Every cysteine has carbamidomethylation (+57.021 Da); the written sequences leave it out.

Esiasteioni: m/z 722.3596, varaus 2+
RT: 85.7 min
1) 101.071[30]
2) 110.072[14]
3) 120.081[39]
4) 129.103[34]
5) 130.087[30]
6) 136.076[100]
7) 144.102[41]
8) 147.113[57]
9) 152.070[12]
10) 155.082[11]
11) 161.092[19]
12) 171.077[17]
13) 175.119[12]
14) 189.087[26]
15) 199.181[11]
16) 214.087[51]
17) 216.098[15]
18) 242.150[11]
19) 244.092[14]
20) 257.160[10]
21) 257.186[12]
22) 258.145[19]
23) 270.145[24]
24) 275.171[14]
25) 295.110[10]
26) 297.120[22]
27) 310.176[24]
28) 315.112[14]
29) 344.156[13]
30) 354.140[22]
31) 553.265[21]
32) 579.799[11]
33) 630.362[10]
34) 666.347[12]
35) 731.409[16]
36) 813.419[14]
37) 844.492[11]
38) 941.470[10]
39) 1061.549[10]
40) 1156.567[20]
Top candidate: TSVSQQFINEYK
Match probability: 0.99
Chemical formula: C64H98N16O22 | Precursor error: +0.3 ppm | Bond coverage: 8 of 11 | Source protein: Small ribosomal subunit protein mS23 (mrps-23, P34748) | Protein's organism: Caenorhabditis elegans | Measured neutral mass: 1442.705 Da | Order taken from the database: T1-S2, S4-Q5, N9-E10
Assigned peaks:
1) 101.071[30] <immonium Q>
2) 110.072[14] <?>
3) 120.081[39] <immonium F>
4) 129.103[34] <y1-18>
5) 130.087[30] <y1-17>
6) 136.076[100] <immonium Y>
7) 144.102[41] <?>
8) 147.113[57] <y1>
9) 152.070[12] <?>
10) 155.082[11] <?>
11) 161.092[19] <a2>
12) 171.077[17] <b2-18>
13) 175.119[12] <?>
14) 189.087[26] <b2>
15) 199.181[11] <?>
16) 214.087[51] <?>
17) 216.098[15] <internal-SQ>
18) 242.150[11] <?>
19) 244.092[14] <internal-NE>
20) 257.160[10] <?>
21) 257.186[12] <?>
22) 258.145[19] <?>
23) 270.145[24] <b3-18>
24) 275.171[14] <?>
25) 295.110[10] <?>
26) 297.120[22] <?>
27) 310.176[24] <y2>
28) 315.112[14] <?>
29) 344.156[13] <internal-SQQ>
30) 354.140[22] <?>
31) 553.265[21] <y4>
32) 579.799[11] <?>
33) 630.362[10] <?>
34) 666.347[12] <y5>
35) 731.409[16] <?>
36) 813.419[14] <y6>
37) 844.492[11] <?>
38) 941.470[10] <y7>
39) 1061.549[10] <?>
40) 1156.567[20] <y9>

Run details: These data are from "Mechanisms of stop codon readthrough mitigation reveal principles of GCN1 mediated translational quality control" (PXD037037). Species listed for the study: Caenorhabditis elegans and Homo sapiens. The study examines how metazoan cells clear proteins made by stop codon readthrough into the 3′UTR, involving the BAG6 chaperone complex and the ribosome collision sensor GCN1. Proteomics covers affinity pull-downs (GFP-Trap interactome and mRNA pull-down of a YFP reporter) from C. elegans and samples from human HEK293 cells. Protease used: trypsin. Recorded with HCD fragmentation (instrument: Q Exactive HF).